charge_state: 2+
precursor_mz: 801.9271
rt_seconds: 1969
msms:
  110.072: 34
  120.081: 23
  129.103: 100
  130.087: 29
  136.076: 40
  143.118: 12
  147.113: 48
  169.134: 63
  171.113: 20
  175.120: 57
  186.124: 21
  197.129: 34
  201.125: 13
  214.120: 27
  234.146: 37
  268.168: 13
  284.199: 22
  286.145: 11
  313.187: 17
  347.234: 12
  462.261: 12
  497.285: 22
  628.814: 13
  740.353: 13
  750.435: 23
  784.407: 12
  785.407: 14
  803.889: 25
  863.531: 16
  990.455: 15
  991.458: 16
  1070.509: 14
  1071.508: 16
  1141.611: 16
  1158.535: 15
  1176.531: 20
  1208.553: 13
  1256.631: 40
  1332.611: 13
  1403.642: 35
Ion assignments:
147.113 y(1) +K
234.146 y(2) +S
347.234 y(3) +L
462.261 y(4) +D
740.353 y(6) +YD
286.145 b(2) +ER
750.435 b(6)
863.531 b(7) +I
1141.611 b(9) +YD
1256.631 b(10) +D
628.814 b(10)++
129.103 y(1)-H2O
130.087 y(1)-NH3
110.072 imm. H
136.076 imm. Y
Proposed peptide: ERHTLIIYDDLSK
Match probability: 98%
Modified residues: none | Elemental formula: C71H115N19O23 | Calculated monoisotopic mass: 1601.8413 Da | Precursor mass error: -1.0 ppm | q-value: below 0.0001 | Precursor neutral mass: 1601.840 Da | Residues whose order the peaks leave open: E1-R2, H3-I6, Y8-D9

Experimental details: The sample was digested using trypsin. Fragmented by HCD.